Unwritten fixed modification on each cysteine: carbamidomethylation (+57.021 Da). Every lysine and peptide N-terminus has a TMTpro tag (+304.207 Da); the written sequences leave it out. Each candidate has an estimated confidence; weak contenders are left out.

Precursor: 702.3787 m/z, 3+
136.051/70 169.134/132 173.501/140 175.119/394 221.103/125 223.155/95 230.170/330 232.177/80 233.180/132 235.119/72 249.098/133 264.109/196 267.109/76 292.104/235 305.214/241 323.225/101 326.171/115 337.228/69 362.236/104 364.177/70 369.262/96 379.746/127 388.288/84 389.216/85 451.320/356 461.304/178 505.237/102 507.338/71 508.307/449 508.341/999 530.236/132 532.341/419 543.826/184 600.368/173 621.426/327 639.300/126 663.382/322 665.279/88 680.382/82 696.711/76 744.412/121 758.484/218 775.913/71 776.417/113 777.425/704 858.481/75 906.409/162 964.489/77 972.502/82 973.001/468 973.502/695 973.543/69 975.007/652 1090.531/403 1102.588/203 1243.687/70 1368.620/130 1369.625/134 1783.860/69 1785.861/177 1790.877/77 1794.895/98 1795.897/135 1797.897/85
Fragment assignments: y1 +R 175.119 | y4 +NSE 505.237 | y7 +CQI 906.409 | y9 +AI 1090.531 | y11 +YD 1368.620 | b1²⁺ +K 369.262 | b3²⁺ +YD 508.307 | b4²⁺ +A 543.826 | b5²⁺ +I 600.368 | b6²⁺ +C 680.382 | b7²⁺ +Q 744.412 | prec-NH3³⁺ 696.711 | whole tag 305.214 | y11+i 1369.625
First choice: KYDAICQINSER - confident, 99%
Chemical formula: C78[13C]14H151N21[15N]4O28S
Error: -4.2 ppm
Matched intensity: 22%
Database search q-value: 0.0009
Measured neutral mass: 2104.114 Da

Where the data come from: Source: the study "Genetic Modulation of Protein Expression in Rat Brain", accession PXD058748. The specimen is from Rattus norvegicus. Sample conditions: material: whole brain. The proteins underwent trypsin digestion. These are HCD spectra acquired on Orbitrap Fusion.